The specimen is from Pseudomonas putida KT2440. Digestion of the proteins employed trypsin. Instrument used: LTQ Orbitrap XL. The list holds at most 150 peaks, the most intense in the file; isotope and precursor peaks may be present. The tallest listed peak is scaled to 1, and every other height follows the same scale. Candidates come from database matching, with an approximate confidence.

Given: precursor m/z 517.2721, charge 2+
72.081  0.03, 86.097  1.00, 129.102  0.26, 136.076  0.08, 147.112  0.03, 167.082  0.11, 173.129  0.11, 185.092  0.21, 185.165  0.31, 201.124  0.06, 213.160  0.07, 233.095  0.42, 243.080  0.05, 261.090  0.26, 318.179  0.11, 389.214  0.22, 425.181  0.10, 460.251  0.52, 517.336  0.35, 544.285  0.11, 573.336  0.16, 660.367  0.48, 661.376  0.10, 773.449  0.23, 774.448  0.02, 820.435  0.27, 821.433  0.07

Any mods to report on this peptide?
No modifications to list.

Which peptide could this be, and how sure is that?
EMLSIAAGNK
Chance of being right: 0.99

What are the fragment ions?
mz,ion
147.11,y(1)
318.18,y(3)
389.21,y(4)
460.25,y(5)
573.34,y(6)
660.37,y(7)
773.45,y(8)
261.09,b(2)
129.10,y(1)-H2O
243.08,b(2)-H2O
233.10,a(2)
173.13,LS-CO internal
201.12,LS internal
86.10,Imm-L/I
661.38,y(7) isotope
774.45,y(8) isotope

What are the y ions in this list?
y1, y3, y4, y5, y6, y7 and y8.

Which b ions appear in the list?
b2.

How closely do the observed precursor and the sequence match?
Error +2.2 ppm vs. calculated m/z 517.2710.

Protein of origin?
Biotin carboxylase (accC, Q88QD6), residues 314 to 323.